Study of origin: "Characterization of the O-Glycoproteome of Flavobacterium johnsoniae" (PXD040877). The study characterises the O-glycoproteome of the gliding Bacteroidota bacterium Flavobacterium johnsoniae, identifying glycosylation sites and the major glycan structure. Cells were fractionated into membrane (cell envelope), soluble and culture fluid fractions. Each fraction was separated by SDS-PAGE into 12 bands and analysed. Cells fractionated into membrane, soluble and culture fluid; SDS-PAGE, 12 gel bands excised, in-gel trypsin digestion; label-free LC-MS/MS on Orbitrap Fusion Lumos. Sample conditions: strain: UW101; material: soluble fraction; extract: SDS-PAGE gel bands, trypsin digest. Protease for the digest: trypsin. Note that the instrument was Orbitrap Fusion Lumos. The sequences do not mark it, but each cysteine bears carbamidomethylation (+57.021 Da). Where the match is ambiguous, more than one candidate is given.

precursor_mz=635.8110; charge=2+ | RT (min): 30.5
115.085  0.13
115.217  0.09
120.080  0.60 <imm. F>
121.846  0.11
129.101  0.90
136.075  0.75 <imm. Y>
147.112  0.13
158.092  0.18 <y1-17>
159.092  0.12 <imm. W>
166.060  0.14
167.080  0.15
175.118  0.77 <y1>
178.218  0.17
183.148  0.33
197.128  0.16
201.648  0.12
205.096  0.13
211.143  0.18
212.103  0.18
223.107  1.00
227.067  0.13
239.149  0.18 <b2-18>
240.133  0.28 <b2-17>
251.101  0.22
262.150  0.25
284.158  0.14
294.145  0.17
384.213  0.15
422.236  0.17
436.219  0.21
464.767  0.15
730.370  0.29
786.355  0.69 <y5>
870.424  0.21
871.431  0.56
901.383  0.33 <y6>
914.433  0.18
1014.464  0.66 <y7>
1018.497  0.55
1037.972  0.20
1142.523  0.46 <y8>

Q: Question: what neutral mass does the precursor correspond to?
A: The expression (m/z − 1.00728) × 2 evaluates to 1269.607 Da.

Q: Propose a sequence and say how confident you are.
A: KQLDYWFDR
Match probability: 0.99